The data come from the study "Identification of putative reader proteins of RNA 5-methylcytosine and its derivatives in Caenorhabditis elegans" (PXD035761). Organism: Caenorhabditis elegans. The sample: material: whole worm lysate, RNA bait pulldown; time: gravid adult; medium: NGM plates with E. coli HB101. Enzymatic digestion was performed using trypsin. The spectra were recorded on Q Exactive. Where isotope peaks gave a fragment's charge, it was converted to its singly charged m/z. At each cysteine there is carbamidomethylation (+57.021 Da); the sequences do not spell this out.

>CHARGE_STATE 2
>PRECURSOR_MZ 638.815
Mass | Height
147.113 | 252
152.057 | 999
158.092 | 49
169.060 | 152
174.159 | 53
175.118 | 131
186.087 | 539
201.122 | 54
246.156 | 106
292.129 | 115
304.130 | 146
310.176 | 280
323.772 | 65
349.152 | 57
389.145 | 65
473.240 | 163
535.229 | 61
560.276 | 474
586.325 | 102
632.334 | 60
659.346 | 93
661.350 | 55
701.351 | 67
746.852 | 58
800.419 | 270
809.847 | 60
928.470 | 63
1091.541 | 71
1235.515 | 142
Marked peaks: y1 (147.11), y2 (310.18), y3 (473.24), y4 (586.33), y5 (701.35), y6 (800.42), y7 (928.47), y8 (1091.54), b2 (186.09), b3 (349.15), b2-NH3 (169.06), a2 (158.09), int. YQ (292.13)
Potential peptides:
* ANYQVDLYYK | firm, 99%
Chemical formula: C60H85N13O18
Monoisotopic mass: 1275.6136 Da
Matched intensity: 45%
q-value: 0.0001
Organism: Caenorhabditis elegans
Measured neutral mass: 1275.615 Da
Order taken from the database: A1-N2